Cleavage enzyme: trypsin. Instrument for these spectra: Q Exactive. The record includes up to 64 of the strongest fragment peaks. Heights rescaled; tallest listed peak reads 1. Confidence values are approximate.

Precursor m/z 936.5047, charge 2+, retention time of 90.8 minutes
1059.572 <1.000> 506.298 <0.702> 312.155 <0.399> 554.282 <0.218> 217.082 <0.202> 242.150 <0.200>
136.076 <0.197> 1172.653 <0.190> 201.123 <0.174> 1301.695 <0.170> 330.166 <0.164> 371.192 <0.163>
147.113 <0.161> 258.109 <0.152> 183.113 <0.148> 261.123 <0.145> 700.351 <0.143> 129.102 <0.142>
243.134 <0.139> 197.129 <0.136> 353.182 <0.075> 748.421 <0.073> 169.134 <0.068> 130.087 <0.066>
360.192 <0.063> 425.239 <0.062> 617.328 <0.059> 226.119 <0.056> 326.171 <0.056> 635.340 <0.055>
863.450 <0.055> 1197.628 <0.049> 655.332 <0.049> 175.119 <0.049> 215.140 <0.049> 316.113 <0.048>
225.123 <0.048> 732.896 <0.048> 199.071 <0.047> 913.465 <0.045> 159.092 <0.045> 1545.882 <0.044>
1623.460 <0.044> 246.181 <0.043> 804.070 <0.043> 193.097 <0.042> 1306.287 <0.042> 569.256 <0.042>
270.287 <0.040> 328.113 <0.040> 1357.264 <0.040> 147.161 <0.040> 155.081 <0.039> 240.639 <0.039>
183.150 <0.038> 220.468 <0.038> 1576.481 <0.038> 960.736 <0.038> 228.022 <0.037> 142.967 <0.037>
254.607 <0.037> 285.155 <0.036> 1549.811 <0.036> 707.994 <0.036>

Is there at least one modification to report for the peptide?
Modifications to report: none.

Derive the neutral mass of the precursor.
Multiplying (m/z − 1.00728) by 2 gives a neutral mass of 1870.995 Da.

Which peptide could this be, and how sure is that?
LSELQEIPVDLEPYVK
How sure: 0.99
Could also be: -

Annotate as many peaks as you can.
[(147.113, "y1"), (246.181, "y2"), (506.298, "y4"), (635.340, "y5"), (748.421, "y6"), (863.450, "y7"), (1059.572, "y9"), (1172.653, "y10"), (1301.695, "y11"), (201.123, "b2"), (330.166, "b3"), (700.351, "b6"), (129.102, "y1-H2O"), (130.087, "y1-NH3"), (617.328, "y5-H2O"), (183.113, "b2-H2O"), (312.155, "b3-H2O"), (425.239, "b4-H2O"), (554.282, "b5-NH3"), (169.134, "internal PV-CO"), (197.129, "internal PV"), (199.071, "internal SE-H2O"), (215.140, "internal EL-CO"), (217.082, "internal SE"), (225.123, "internal EL-H2O"), (242.150, "internal LQ"), (243.134, "internal EL"), (258.109, "internal QE"), (261.123, "internal PY"), (353.182, "internal ELQ-H2O"), (360.192, "internal PYV"), (371.192, "internal ELQ"), (136.076, "Imm-Y")]

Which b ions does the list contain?
b2, b3 and b6.